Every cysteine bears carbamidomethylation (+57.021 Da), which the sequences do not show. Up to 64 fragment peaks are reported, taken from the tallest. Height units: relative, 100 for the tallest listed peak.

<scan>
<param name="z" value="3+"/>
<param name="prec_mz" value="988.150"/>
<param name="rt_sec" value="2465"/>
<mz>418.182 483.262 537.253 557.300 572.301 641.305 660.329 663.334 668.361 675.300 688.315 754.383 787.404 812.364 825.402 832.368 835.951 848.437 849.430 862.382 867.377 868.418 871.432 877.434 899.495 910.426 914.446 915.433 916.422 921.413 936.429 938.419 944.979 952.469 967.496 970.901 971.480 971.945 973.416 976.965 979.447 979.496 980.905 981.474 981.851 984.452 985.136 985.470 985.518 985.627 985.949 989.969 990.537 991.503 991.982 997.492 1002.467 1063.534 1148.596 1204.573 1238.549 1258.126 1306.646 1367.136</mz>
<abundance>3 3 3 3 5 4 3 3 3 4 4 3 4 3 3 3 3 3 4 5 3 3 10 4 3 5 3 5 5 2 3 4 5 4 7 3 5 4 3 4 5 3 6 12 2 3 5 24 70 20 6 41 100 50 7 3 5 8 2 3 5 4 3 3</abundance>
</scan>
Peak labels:
y8 915.433
y9 +S 1002.467
y10++ +A 537.253
b8 862.382
y9-H2O 984.452
y19-H2O++ 985.470
Likeliest peptide: HHQDGVTSLALSNDSTLLASGSIDHCVK (uncertain, 60%)

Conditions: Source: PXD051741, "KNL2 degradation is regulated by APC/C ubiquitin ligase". The sample material stems from Arabidopsis thaliana. The proteins underwent trypsin digestion. Instrument for these spectra: maXis.